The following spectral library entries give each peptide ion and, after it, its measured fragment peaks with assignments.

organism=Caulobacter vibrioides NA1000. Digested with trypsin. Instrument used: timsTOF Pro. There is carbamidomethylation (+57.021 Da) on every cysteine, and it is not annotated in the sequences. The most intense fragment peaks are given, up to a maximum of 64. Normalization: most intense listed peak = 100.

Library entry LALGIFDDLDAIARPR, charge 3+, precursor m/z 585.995
* 240.134;7
* 255.147;4 y2-NH3+
* 267.130;6
* 272.167;6 y2+
* 284.202;4
* 357.475;9
* 366.222;7
* 378.127;11 internal-FDD
* 384.243;5
* 395.169;6
* 423.304;6
* 428.265;7 y3+
* 450.271;5
* 456.277;20 y8++
* 461.173;6
* 475.153;4
* 482.296;18
* 485.279;4
* 499.309;4 y4+
* 500.296;10
* 513.787;20 y9++
* 514.297;16
* 548.229;4
* 567.276;4
* 595.364;4 y5-NH3+
* 600.316;4
* 606.244;4
* 612.397;4 y5+
* 633.339;5
* 644.832;57 y11++
* 645.339;59 y11++ 13C
* 646.385;7
* 683.435;36 y6+
* 701.386;13 y12++
* 701.877;9
* 729.893;61 y13++
* 733.352;4
* 735.446;4
* 742.403;5
* 756.440;5
* 783.480;7
* 788.439;5
* 798.463;6 y7+
* 843.460;4
* 847.383;4
* 848.374;6
* 861.436;4
* 894.520;5 y8-NH3+
* 911.528;5 y8+
* 920.490;4
* 943.492;5
* 974.544;7
* 976.512;4
* 978.037;5
* 1048.564;3
* 1049.585;4
* 1076.573;5
* 1124.588;4 y10-NH3+
* 1141.600;29 y10+
* 1233.663;4
* 1313.714;8
* 1458.772;100 y13+
* 1571.857;53 y14+
* 1642.891;27 y15+
Confidence: 99%